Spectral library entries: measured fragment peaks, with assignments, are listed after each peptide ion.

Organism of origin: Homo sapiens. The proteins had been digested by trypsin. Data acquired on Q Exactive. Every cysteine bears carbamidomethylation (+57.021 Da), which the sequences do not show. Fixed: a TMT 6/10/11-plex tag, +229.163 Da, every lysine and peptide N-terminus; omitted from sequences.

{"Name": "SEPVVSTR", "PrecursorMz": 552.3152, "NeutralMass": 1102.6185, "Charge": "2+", "mass": [110.071, 112.087, 113.070, 115.086, 116.070, 120.080, 136.075, 155.080, 157.107, 158.092, 159.075, 161.091, 169.133, 175.119, 175.156, 176.159, 185.091, 187.107, 187.143, 188.159, 189.086, 197.128, 198.123, 199.107, 209.091, 212.101, 213.086, 226.118, 226.128, 227.102, 229.165, 230.112, 230.170, 248.180, 259.139, 262.150, 268.127, 272.207, 273.211, 276.166, 289.207, 296.196, 299.059, 300.203, 306.151, 309.153, 312.154, 317.201, 325.149, 327.165, 328.160, 330.164, 331.217, 335.682, 340.224, 345.196, 346.170, 359.212, 363.196, 367.227, 376.275, 383.226, 397.737, 398.239, 418.249, 445.240, 446.244, 462.264, 505.317, 530.301, 531.286, 543.298, 592.349, 593.353, 614.369, 619.312, 628.366, 629.306, 640.374, 641.361, 642.364, 658.334, 658.386, 663.383, 664.389, 713.438, 720.314, 741.432, 745.424, 777.467, 787.424, 810.453, 828.458, 874.462, 878.514, 928.482, 929.473, 945.428, 945.501, 946.501], "rel": [17, 10, 3, 20, 14, 4, 6, 3, 3, 21, 4, 3, 13, 57, 7, 14, 4, 3, 3, 23, 5, 16, 7, 3, 3, 4, 3, 17, 3, 3, 6, 3, 100, 6, 7, 13, 3, 4, 4, 7, 7, 6, 3, 3, 3, 5, 3, 16, 3, 5, 4, 3, 13, 4, 4, 9, 6, 12, 5, 3, 30, 3, 3, 4, 14, 6, 39, 4, 8, 3, 5, 17, 8, 9, 17, 4, 5, 3, 3, 4, 40, 3, 36, 7, 8, 6, 3, 10, 10, 5, 3, 3, 4, 7, 4, 8, 5, 4, 24, 42], "label": ["", "imm R-NH3", "", "", "", "", "", "", "y1-H2O", "y1-NH3", "", "", "", "y1", "", "", "", "", "", "", "", "", "", "", "", "", "", "", "", "", "", "", "whole tag", "", "y2-NH3", "", "", "", "", "y2", "a1", "int. PVV", "", "", "", "", "", "b1", "", "", "", "", "", "", "", "", "y3-NH3", "", "y3", "", "", "int. PVVS", "", "", "a2", "y4-NH3", "b2", "y4", "", "", "", "b3", "", "", "a4", "", "", "", "y6-H2O", "y6-NH3", "b4", "", "y6", "", "", "a5", "", "b5", "", "", "y7", "b6-H2O", "b6", "", "", "", "", "", "", ""]}
ID confidence: 0.99

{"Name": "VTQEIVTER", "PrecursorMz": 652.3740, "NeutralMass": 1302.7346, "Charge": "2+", "mass": [110.071, 112.087, 115.086, 116.070, 119.081, 154.061, 157.108, 158.092, 169.061, 175.119, 175.156, 176.159, 183.113, 186.087, 188.159, 195.076, 201.123, 203.102, 212.103, 213.086, 215.139, 226.118, 227.102, 229.167, 230.113, 230.170, 231.097, 240.098, 241.081, 243.134, 248.180, 252.098, 258.108, 269.124, 273.212, 287.134, 297.119, 301.207, 301.243, 304.161, 315.259, 329.238, 342.129, 343.253, 344.197, 358.227, 359.155, 371.191, 375.271, 376.275, 386.260, 388.182, 405.209, 412.145, 412.275, 430.285, 444.244, 447.313, 454.229, 458.222, 471.312, 472.239, 475.344, 481.167, 487.251, 489.323, 504.275, 513.234, 530.259, 530.349, 540.334, 558.344, 562.374, 571.309, 601.292, 617.360, 630.359, 639.271, 643.353, 648.405, 649.407, 659.392, 687.386, 701.309, 746.408, 772.476, 800.470, 874.459, 899.539, 919.400, 931.482, 975.508, 982.573, 1000.586, 1074.575, 1101.587, 1102.587, 1128.589, 1145.612, 1146.611], "rel": [3, 7, 5, 9, 4, 3, 2, 10, 2, 55, 5, 9, 3, 2, 15, 3, 3, 5, 2, 4, 2, 2, 4, 2, 15, 100, 7, 3, 2, 2, 3, 2, 6, 7, 2, 5, 8, 3, 23, 7, 4, 23, 3, 4, 2, 3, 19, 3, 4, 15, 2, 6, 5, 4, 3, 12, 3, 3, 2, 3, 2, 8, 3, 3, 2, 3, 5, 2, 2, 4, 2, 20, 5, 2, 4, 14, 5, 2, 3, 3, 10, 14, 74, 2, 4, 7, 27, 5, 8, 3, 5, 18, 4, 3, 6, 3, 6, 7, 25, 41], "label": ["", "imm R-NH3", "", "", "", "", "y1-H2O", "y1-NH3", "", "y1", "", "", "int. VT-H2O", "", "", "", "int. VT", "int. TE-CO", "int. TQ-H2O", "int. TE-H2O", "int. EI-CO", "", "", "", "int. TQ", "whole tag", "int. TE", "int. QE-H2O", "", "int. EI", "", "", "int. QE", "", "", "y2-NH3", "", "", "a1", "y2", "", "b1", "", "", "", "", "int. TQE", "int. QEI", "", "", "", "y3-NH3", "y3", "", "b2-H2O", "b2", "", "", "", "", "", "int. TQEI", "", "", "y4-NH3", "", "y4", "", "", "a3", "b3-H2O", "b3", "", "", "", "y5", "", "", "", "", "", "a4", "b4", "", "y6", "a5", "b5", "y7", "b6", "", "", "y8", "b7-H2O", "b7", "", "", "", "", "", ""]}
ID confidence: 0.99

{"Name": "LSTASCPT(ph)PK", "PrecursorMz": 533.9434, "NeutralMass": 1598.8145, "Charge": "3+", "mass": [110.071, 111.055, 112.039, 112.086, 116.016, 116.070, 120.081, 125.107, 133.043, 136.075, 139.050, 141.065, 153.065, 153.102, 155.117, 158.092, 171.112, 175.118, 175.156, 176.159, 181.097, 188.159, 193.633, 209.092, 229.166, 230.170, 237.167, 243.167, 248.159, 248.180, 250.175, 251.078, 266.150, 278.686, 279.073, 287.191, 289.206, 292.683, 313.243, 315.202, 315.259, 316.201, 317.201, 330.270, 341.127, 343.253, 352.254, 375.272, 376.201, 376.275, 377.181, 384.243, 386.258, 402.291, 404.234, 412.275, 430.285, 472.325, 473.327, 484.761, 485.327, 487.308, 489.358, 503.338, 513.322, 531.333, 538.354, 540.334, 541.354, 543.322, 551.302, 556.364, 558.343, 558.381, 566.350, 572.358, 574.375, 582.344, 584.359, 600.354, 602.370, 653.420, 659.391, 661.407, 669.421, 671.390, 674.383, 686.440, 687.387, 689.401, 704.411, 706.426, 740.411, 758.423, 787.446, 803.428, 811.387, 821.436, 831.421, 849.431], "rel": [9, 4, 2, 2, 5, 3, 8, 3, 28, 4, 2, 3, 3, 11, 3, 4, 3, 7, 4, 10, 33, 9, 7, 8, 3, 93, 15, 3, 3, 9, 3, 3, 5, 2, 6, 2, 5, 10, 5, 2, 17, 2, 24, 2, 2, 25, 3, 3, 2, 100, 3, 4, 6, 3, 2, 5, 27, 3, 90, 3, 10, 8, 9, 14, 41, 51, 3, 2, 3, 4, 2, 22, 4, 8, 3, 4, 16, 9, 90, 11, 54, 5, 4, 17, 4, 28, 3, 3, 3, 31, 2, 6, 2, 5, 2, 5, 3, 22, 3, 5], "label": ["", "", "", "", "", "", "", "", "imm C(cam)", "", "", "", "", "", "", "", "", "", "", "", "", "", "", "", "", "whole tag", "y2++", "", "", "", "", "int. PT(ph)-CO", "", "y3-H3PO4++", "int. PT(ph)", "", "", "", "", "", "a1", "", "", "", "", "b1", "", "", "y4++", "y1", "", "", "", "a2", "", "b2-H2O", "b2", "", "y2", "", "", "", "", "a3", "b3-H2O", "b3", "", "", "", "", "", "y3-H3PO4", "", "", "", "", "a4", "", "b4-H2O", "", "b4", "y4-H3PO4", "", "a5", "", "b5-H2O", "", "", "", "b5", "", "", "", "", "", "", "", "a6", "b6-H2O", "b6"]}
ID confidence: 0.99

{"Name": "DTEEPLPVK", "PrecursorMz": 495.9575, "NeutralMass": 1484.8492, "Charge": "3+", "mass": [110.071, 116.070, 119.049, 120.081, 133.060, 134.044, 136.075, 147.112, 155.081, 158.117, 159.091, 167.081, 169.133, 170.044, 175.119, 175.156, 176.159, 183.112, 183.149, 184.096, 187.070, 188.055, 188.159, 197.128, 198.086, 201.086, 201.123, 219.146, 227.066, 227.102, 229.166, 230.170, 240.098, 241.081, 247.129, 247.195, 248.180, 273.212, 283.171, 286.701, 288.202, 295.688, 298.102, 301.243, 304.693, 315.259, 316.114, 329.238, 331.253, 343.253, 345.196, 359.248, 376.275, 377.238, 386.259, 402.217, 415.268, 418.248, 428.233, 442.322, 444.265, 446.244, 447.312, 458.278, 461.227, 463.273, 463.308, 475.343, 477.822, 485.328, 489.359, 491.302, 523.344, 529.318, 531.261, 539.338, 547.291, 554.385, 557.275, 559.290, 562.352, 571.365, 572.397, 574.299, 575.286, 575.332, 576.389, 630.329, 642.402, 643.407, 658.325, 669.282, 676.333, 686.318, 687.413, 701.366, 703.326, 704.328, 801.380, 886.472], "rel": [6, 3, 2, 7, 2, 2, 18, 2, 2, 3, 2, 2, 20, 7, 7, 3, 5, 2, 8, 8, 3, 2, 6, 3, 3, 2, 2, 2, 2, 2, 2, 49, 2, 3, 5, 3, 3, 3, 2, 6, 6, 2, 6, 3, 2, 3, 3, 7, 4, 4, 15, 2, 96, 2, 2, 3, 2, 10, 4, 3, 5, 17, 2, 2, 2, 2, 9, 40, 2, 4, 2, 3, 2, 4, 4, 2, 19, 2, 4, 4, 2, 4, 66, 4, 62, 2, 8, 3, 3, 3, 2, 2, 44, 3, 2, 2, 3, 100, 10, 4], "label": ["", "", "", "", "", "", "", "", "", "", "", "", "int. PV-CO", "", "", "", "", "", "", "", "", "", "", "int. PV", "", "", "", "", "", "int. EP", "", "whole tag", "", "", "", "", "", "", "", "y3++", "", "", "", "", "", "", "", "", "", "", "b1", "y1-NH3", "y1", "", "", "", "", "a2", "b2-H2O", "", "", "b2", "", "", "", "", "", "y2", "", "", "", "", "", "", "", "", "a3", "y3-H2O", "b3-H2O", "", "", "", "y3", "", "b3", "", "", "", "", "", "", "", "a4", "b4-H2O", "", "", "", "b4", "b5", ""]}
ID confidence: 0.99

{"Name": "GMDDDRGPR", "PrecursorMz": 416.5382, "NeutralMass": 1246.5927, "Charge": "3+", "mass": [110.071, 112.087, 113.071, 114.102, 115.086, 116.070, 132.069, 140.081, 152.081, 155.081, 157.108, 157.125, 158.092, 158.136, 161.074, 169.108, 175.119, 175.156, 176.159, 184.096, 185.055, 188.159, 197.102, 212.139, 213.086, 213.626, 215.113, 230.170, 231.061, 234.637, 235.082, 243.150, 244.074, 247.196, 248.180, 252.097, 255.108, 255.145, 259.196, 269.124, 271.140, 272.134, 272.171, 287.191, 292.150, 300.664, 304.161, 311.182, 312.166, 329.156, 329.192, 330.233, 339.176, 345.197, 358.177, 358.228, 359.240, 373.254, 376.274, 383.244, 388.238, 390.236, 394.275, 418.231, 425.261, 426.246, 435.256, 443.236, 444.220, 451.243, 458.797, 459.239, 460.210, 468.267, 473.256, 473.288, 487.298, 490.320, 495.801, 501.324, 529.316, 533.258, 545.305, 545.806, 546.316, 558.307, 561.357, 576.301, 583.295, 648.284, 656.338, 673.361, 674.361, 698.323, 763.312, 770.346, 780.341, 813.349, 833.466, 933.479], "rel": [5, 28, 15, 4, 18, 17, 5, 4, 5, 5, 6, 4, 28, 3, 3, 6, 100, 3, 10, 7, 5, 11, 3, 4, 8, 4, 7, 68, 4, 8, 4, 55, 6, 4, 4, 4, 14, 9, 3, 6, 5, 5, 14, 17, 7, 36, 14, 4, 14, 10, 53, 17, 5, 10, 13, 7, 4, 4, 13, 6, 4, 12, 5, 15, 4, 7, 3, 3, 7, 3, 3, 19, 5, 14, 14, 4, 7, 7, 6, 3, 4, 31, 5, 7, 4, 6, 5, 4, 6, 31, 4, 11, 27, 7, 7, 4, 7, 9, 5, 9], "label": ["", "imm R-NH3", "", "", "", "", "", "", "", "int. GP", "y1-H2O", "", "y1-NH3", "", "", "", "y1", "", "", "", "", "", "", "", "", "", "", "whole tag", "int. DD", "y4-NH3++", "", "y4++", "", "", "", "", "", "y2-NH3", "a1", "", "", "int. DR", "y2", "b1", "y5-NH3++", "y5++", "", "y3-H2O", "y3-NH3", "int. DRG", "y3", "", "", "", "y6++", "", "", "", "", "", "", "a2", "", "b2", "", "", "", "", "", "", "", "", "b6++", "y4-NH3", "", "", "", "", "", "", "", "b3", "", "", "", "", "", "", "y5-NH3", "b4", "", "", "", "y6-NH3", "b5", "", "", "y7-NH3", "", ""]}
ID confidence: 0.99